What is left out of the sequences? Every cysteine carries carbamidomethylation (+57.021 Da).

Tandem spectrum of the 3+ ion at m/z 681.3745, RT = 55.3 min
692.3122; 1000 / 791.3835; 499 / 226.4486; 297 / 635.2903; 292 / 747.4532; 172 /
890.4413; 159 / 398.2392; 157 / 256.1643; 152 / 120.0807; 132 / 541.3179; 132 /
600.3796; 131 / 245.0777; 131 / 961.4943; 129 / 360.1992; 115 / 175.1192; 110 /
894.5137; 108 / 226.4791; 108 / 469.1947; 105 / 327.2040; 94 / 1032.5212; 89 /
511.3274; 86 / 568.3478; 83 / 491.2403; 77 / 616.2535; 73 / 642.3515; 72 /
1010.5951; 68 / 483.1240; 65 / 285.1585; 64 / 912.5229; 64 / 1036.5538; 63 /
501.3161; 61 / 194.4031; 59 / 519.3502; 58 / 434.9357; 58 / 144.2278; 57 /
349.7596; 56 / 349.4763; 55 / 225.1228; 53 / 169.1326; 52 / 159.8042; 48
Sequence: AALAALGITEVAAVVGGSMGGAR
Est. probability: 0.99
Precursor mass error: +1.3 ppm; Measured neutral mass: 2041.102 Da
Matched peaks: 175.1192 -> y1, 360.1992 -> y4, 491.2403 -> y5, 635.2903 -> y7, 692.3122 -> y8, 791.3835 -> y9, 890.4413 -> y10, 961.4943 -> y11, 1032.5212 -> y12, 256.1643 -> b3, 327.2040 -> b4, 398.2392 -> b5, 511.3274 -> b6, 568.3478 -> b7, 1010.5951 -> b11

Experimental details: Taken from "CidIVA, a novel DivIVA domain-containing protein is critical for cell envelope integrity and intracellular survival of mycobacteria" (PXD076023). Experimental condition: organism: Mycobacterium smegmatis; material: cell lysate immunoprecipitate; treatment: anti-FLAG pull-down; time: 12 h growth. Digestion: trypsin. Fragmentation was carried out by HCD, with orbitrap as the instrument.